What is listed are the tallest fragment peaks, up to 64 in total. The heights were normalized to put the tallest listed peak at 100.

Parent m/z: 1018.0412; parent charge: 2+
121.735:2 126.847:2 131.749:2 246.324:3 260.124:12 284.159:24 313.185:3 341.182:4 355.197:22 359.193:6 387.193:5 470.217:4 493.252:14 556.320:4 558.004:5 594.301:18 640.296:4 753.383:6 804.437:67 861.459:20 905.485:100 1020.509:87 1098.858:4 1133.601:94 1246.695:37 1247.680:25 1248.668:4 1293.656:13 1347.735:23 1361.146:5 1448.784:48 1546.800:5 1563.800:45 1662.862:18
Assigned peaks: 493.252: y4; 594.301: y5; 804.437: y7; 905.485: y8; 1020.509: y9; 1133.601: y10; 1246.695: y11; 1347.735: y12; 1448.784: y13; 1563.800: y14; 1662.862: y15; 1546.800: y14-NH3; 284.159: b3-H2O; 355.197: b4-H2O; 260.124: STA internal; 359.193: STAV internal
Peptide: ISTAVDTTLLDTPITGFNR (confidence 99%)
Modified residues: none
Formula: C89H147N23O31
Theoretical neutral mass: 2034.0633 Da
Mass error: +2.2 ppm
Matched intensity: 84%
Bond coverage: 11 of 18
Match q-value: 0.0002
Species: Trichoplusia ni
Order not fixed by the main ion series: I1-A4, P13-I14, G16-R19

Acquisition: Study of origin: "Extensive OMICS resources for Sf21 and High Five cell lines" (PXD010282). Organisms in this study: Spodoptera frugiperda and Trichoplusia ni. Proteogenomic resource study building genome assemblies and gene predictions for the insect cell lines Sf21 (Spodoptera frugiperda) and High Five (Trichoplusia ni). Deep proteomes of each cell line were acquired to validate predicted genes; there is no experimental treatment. Sample details: strain: High Five; material: cells; extract: tryptic peptides, high pH reversed-phase prefractionated; method: MaxQuant Andromeda peak list, HCD FTMS. The digesting enzyme was trypsin. Fragments with a clear isotope pattern were recalculated as singly charged ions.